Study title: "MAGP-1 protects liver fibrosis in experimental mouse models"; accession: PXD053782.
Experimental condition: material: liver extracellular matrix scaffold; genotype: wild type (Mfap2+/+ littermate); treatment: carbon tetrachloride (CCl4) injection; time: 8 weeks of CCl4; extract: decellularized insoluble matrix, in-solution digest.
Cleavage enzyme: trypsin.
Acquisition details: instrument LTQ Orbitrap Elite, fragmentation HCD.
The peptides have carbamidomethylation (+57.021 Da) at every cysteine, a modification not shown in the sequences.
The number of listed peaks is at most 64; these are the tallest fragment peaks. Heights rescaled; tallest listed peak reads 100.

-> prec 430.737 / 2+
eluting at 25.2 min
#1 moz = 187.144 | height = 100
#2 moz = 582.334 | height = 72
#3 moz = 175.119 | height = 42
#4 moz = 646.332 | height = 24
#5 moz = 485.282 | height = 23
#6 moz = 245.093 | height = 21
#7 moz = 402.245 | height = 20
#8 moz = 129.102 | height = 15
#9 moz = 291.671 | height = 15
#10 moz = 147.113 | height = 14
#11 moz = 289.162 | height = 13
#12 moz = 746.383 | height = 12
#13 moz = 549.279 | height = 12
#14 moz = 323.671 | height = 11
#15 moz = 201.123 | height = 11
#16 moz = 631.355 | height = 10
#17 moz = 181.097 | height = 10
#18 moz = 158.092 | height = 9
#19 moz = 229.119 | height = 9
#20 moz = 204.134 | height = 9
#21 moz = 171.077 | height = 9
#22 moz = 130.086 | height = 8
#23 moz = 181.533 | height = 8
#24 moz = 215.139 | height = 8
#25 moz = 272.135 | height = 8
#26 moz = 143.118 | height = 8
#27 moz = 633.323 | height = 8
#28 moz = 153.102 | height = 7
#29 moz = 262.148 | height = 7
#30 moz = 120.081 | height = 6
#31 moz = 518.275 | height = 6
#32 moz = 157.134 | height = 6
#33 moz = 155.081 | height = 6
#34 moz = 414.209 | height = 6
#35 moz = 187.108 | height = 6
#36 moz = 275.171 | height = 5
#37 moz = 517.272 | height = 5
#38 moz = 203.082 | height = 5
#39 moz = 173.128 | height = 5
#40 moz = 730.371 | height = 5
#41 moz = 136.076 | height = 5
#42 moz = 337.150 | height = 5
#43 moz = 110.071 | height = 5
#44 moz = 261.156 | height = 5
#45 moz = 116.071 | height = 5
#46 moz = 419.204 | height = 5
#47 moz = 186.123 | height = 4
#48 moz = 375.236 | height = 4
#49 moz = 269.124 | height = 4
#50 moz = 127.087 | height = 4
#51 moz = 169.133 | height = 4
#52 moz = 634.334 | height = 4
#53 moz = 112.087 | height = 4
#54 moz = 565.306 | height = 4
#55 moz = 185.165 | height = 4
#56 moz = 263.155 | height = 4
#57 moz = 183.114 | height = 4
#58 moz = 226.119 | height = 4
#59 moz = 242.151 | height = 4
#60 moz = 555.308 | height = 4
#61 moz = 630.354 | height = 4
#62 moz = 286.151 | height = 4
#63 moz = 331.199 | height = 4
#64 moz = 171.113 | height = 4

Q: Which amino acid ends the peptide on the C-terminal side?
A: It is arginine (R).

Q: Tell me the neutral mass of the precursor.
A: The calculation (m/z − 1.00728) × 2 returns 859.459 Da.

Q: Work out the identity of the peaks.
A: y(1) at 175.119 | y(2) at 289.162 | y(3) at 402.245 | y(4) at 549.279 | y(5) at 646.332 | y(5)^2+ at 323.671 | b(2) at 215.139 | y(1)-NH3 at 158.092 | y(2)-NH3 at 272.135 | y(4)-CH4SO at 485.282 | y(5)-CH4SO at 582.334 | y(5)-CH4SO^2+ at 291.671 | a(2) at 187.144 | Imm-R-NH3 at 112.087

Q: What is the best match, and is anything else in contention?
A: TLPM[Oxidation]INR (confidence 98%)